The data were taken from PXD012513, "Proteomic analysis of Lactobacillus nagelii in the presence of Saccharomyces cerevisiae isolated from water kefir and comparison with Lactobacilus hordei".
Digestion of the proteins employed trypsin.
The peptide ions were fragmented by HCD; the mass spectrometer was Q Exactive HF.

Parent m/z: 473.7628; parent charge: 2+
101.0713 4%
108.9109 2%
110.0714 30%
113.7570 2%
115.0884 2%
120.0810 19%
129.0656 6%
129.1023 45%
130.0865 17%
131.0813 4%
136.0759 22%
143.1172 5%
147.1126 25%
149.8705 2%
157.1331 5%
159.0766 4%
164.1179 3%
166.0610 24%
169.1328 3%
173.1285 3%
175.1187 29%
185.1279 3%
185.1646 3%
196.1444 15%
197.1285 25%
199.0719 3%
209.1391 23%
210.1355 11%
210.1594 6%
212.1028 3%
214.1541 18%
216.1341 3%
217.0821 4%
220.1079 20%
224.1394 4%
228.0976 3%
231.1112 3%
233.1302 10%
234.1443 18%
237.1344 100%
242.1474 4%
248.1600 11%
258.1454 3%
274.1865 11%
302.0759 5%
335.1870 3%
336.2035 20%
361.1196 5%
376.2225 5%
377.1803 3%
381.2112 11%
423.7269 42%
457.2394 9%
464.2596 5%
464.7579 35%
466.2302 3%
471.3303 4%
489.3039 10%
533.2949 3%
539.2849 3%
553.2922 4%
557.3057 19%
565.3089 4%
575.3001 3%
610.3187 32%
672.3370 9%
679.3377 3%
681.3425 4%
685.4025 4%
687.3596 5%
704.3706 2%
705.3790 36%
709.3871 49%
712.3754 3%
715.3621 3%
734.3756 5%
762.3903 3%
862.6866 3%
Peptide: QISELQTK (prob. 0.90)
Formula: C40H71N11O15
Error: -2.2 ppm
Explained intensity: 24%
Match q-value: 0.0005
From protein: HTH merR-type domain-containing protein (BSQ49_09795, A0A3S6QRU2)
Measured neutral mass: 945.511 Da
Order taken from the database: Q1-I2, S3-E4
Interpreted peaks: 129.1023 y1-H2O+, 705.3790 y6+, 464.7579 precursor-H2O++, 147.1126 y1+, 214.1541 a2+, 130.0865 y1-NH3+, 248.1600 y2+, 489.3039 y4+, 376.2225 y3+, 687.3596 y6-H2O+, 242.1474 b2+, 101.0713 a1+, 553.2922 b5-H2O+, 224.1394 b2-H2O+
Probable second peptide in the scan: VHVASAFSK [z=2] - 234.1443 y2+, 237.1344 b2+, 336.2035 b3+, 381.2112 y3+, 539.2849 y5+, 565.3089 b6+, 610.3187 y6+, 709.3871 y7+, 712.3754 b7+